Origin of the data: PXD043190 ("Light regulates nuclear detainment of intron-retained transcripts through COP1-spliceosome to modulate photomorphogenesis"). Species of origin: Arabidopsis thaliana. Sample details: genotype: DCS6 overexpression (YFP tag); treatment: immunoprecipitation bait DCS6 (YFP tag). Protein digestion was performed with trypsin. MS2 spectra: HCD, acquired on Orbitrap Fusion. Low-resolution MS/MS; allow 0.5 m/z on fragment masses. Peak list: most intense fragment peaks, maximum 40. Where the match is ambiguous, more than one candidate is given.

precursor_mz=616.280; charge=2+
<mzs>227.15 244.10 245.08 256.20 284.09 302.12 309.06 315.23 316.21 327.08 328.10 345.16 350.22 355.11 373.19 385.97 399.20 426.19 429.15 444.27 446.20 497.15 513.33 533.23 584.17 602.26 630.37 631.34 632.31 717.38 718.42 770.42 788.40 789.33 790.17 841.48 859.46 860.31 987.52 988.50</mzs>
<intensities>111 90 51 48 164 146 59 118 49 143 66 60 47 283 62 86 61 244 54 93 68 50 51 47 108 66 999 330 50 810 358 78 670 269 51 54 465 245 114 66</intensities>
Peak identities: y4 446.20; y5 533.23; y6 630.37; y7 717.38; y8 788.40; y9 859.46; y11 987.52; b3 302.12; b4 373.19; b5 444.27; b7 602.26; y2-H2O 244.10; y4-NH3 429.15; y8-H2O 770.42; y9-H2O 841.48; b2-H2O 227.15; b3-H2O 284.09; b4-H2O 355.11; b5-H2O 426.19; b6-H2O 497.15; b7-H2O 584.17; a4 345.16; y6 isotope 631.34; y7 isotope 718.42; y8 isotope 789.33; y9 isotope 860.31; y11 isotope 988.50
Candidates, best first: {"EDGAAASPSPSSR": "99%"}
Monoisotopic mass: 1230.5477 Da
Protein: Protein ACTIVITY OF BC1 COMPLEX KINASE 3, chloroplastic (ABC1K3, Q9MA15)
Protein's organism: Arabidopsis thaliana